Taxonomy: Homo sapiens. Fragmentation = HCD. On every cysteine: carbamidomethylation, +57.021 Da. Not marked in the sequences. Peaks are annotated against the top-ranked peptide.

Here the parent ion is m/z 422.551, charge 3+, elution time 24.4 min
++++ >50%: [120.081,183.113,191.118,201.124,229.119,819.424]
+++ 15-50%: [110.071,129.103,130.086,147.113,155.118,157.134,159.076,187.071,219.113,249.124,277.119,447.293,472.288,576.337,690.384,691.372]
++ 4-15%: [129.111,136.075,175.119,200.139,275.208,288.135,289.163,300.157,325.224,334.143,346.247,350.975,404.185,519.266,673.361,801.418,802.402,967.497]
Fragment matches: y1 = 147.113 | y2 = 275.208 | y3 = 346.247 | y4 = 447.293 | y5 = 576.337 | y6 = 690.384 | y7 = 819.424 | y9++ = 519.266 | b2 = 229.119 | b3 = 300.157 | y1-H2O = 129.103 | y1-NH3 = 130.086 | y6-NH3 = 673.361 | y7-H2O = 801.418 | y7-NH3 = 802.402 | a2 = 201.124 | internal DA-CO = 159.076 | internal DA = 187.071 | internal AF-CO = 191.118 | internal AK = 200.139 | internal AF = 219.113 | internal FE-CO = 249.124 | internal FE = 277.119 | internal DAF = 334.143 | immonium F = 120.081
Proposed sequence: LDAFENETAKK
Reliability: 0.99
PTMs: none; From protein: Chromodomain-helicase-DNA-binding protein 1-like (CHD1L, Q86WJ1); Location: 298-308; Protein's organism: Homo sapiens; Residues whose order the peaks leave open: L1-D2